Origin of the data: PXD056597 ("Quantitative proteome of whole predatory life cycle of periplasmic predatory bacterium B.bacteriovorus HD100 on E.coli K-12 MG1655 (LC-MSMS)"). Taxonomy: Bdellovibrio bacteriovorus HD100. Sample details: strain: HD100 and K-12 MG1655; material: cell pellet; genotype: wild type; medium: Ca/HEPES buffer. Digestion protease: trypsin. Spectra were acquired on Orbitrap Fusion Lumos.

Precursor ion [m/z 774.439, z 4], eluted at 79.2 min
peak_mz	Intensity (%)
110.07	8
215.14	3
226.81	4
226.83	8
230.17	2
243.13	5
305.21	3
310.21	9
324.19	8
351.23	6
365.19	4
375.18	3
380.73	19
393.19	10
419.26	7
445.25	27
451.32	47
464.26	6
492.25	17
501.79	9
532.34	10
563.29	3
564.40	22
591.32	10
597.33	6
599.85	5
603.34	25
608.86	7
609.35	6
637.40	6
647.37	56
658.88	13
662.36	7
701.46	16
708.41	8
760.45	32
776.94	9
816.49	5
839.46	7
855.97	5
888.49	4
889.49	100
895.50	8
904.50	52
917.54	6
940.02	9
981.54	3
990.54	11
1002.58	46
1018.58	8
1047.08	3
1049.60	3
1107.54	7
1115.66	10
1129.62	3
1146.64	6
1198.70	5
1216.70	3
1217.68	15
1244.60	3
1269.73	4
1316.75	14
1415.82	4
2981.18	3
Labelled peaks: 451.32: y1 +K(tmtpro), 564.40: y2 +I, 701.46: y3 +H, 351.23: y3++, 816.49: y4 +D, 917.54: y5 +T, 1018.58: y6 +T, 1146.64: y7 +Q, 1217.68: y8 +A, 1316.75: y9 +V, 658.88: y9++, 1415.82: y10 +V, 708.41: y10++, 776.94: y11++ +H, 855.97: y13++ +GT, 904.50: y14++ +P, 603.34: y14+++, 940.02: y15++ +A, 990.54: y16++ +T, 1047.08: y17++ +I, 419.26: b1 +(tmtpro)-N, 532.34: b2 +I, 647.37: b3 +D, 760.45: b4 +I, 889.49: b5 +E, 1002.58: b6 +L, 1115.66: b7 +I, 1216.70: b8 +T, 1129.62: y7-NH3, 895.50: y14-H2O++, 981.54: y16-H2O++, 1198.70: b8-H2O, 1269.73: b9-H2O, 215.14: int. IT, 243.13: int. IE, 393.19: int. PGTH, 492.25: int. PGTHV, 591.32: int. PGTHVV, 110.07: immonium H, 305.21: intact tag
Putative peptide: (tmtpro)-NIDIELITAPGTHVVAQTTDHIK(tmtpro) (prob. 99%)
Formula: C125[13C]14H230N32[15N]4O42
Bond coverage: 21 of 22
Taxon: Bdellovibrio bacteriovorus
Precursor neutral mass: 3093.727 Da